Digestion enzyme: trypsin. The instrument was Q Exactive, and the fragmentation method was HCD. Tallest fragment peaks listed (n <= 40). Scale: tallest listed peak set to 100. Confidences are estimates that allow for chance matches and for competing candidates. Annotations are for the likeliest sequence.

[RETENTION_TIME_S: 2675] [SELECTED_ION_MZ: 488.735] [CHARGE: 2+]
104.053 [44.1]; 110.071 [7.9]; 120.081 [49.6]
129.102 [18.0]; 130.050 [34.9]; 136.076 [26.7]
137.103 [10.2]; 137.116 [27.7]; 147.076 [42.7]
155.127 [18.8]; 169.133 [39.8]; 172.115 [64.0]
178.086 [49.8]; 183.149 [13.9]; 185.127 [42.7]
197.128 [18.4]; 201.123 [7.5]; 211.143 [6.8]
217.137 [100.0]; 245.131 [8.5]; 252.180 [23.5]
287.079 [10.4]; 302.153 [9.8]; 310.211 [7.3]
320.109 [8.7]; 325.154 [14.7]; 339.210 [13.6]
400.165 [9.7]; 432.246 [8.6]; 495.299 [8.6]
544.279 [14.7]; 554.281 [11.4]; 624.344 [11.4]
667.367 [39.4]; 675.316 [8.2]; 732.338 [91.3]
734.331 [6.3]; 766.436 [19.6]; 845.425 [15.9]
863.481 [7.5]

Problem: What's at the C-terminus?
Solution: Arginine, R.

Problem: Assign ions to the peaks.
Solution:
104.053  immonium M
185.127  y1+
217.137  a2+
245.131  b2+
302.153  b3+
320.109  internal-GMM
544.279  y4+
675.316  y5+
732.338  y6+
845.425  y7+

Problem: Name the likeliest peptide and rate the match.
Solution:
1) MIGMMLDR(+10.01): 99%

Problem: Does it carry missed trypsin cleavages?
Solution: It has none.